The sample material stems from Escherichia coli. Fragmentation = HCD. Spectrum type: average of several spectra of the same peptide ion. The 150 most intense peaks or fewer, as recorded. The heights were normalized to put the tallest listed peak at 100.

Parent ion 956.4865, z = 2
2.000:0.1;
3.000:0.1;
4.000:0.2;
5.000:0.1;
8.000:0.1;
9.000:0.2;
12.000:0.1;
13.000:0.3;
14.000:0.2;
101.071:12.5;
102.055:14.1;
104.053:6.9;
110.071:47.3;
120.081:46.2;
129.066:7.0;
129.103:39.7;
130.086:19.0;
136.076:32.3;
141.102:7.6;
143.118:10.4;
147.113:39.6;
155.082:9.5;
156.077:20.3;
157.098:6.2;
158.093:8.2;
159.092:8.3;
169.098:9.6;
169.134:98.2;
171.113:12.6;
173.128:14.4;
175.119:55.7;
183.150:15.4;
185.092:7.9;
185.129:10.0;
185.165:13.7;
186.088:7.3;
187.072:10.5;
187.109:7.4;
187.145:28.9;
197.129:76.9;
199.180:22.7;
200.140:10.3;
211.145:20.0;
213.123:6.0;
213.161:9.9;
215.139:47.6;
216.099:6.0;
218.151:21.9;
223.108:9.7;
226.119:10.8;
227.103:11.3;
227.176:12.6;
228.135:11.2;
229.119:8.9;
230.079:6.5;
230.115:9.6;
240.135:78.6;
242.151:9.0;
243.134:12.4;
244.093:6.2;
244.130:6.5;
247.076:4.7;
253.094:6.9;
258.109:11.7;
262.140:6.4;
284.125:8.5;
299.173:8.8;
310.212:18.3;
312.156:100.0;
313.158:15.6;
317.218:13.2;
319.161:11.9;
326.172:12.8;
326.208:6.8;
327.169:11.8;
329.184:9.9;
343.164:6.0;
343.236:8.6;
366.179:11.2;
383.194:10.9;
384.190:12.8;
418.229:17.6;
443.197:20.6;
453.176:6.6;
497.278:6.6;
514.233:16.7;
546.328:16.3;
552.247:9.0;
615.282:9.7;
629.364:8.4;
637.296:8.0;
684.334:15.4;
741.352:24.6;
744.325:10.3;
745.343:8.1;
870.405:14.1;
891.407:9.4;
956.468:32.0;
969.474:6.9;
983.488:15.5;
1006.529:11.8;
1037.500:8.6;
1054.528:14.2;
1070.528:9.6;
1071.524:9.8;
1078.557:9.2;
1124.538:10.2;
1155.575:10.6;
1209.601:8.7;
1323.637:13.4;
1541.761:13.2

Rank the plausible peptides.
1. GSLISGLETALEGHEVGDK (0.99)

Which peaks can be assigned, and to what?
102.055 = immonium E | 110.071 = immonium H | 129.103 = y1-H2O | 130.086 = y1-NH3 | 147.113 = y1 | 240.135 = b3-H2O | 244.130 = y2-H2O | 262.140 = y2 | 319.161 = y3 | 366.179 = internal HEV | 418.229 = y4 | 453.176 = internal EGHE | 497.278 = b6-H2O | 684.334 = y6 | 741.352 = y7 | 870.405 = y8 | 983.488 = y9 | 1037.500 = y10-NH3 | 1054.528 = y10 | 1155.575 = y11 | 1541.761 = y15

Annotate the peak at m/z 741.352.
m/z 741.352 is y7: the last 7 residues (GHEVGDK), charge 1+.

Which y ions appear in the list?
y1, y2, y3, y4, y6, y7, y8, y9, y10, y11 and y15.

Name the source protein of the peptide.
FKBP-type peptidyl-prolyl cis-trans isomerase SlyD (slyD, P0A9K9), residues 39 to 57.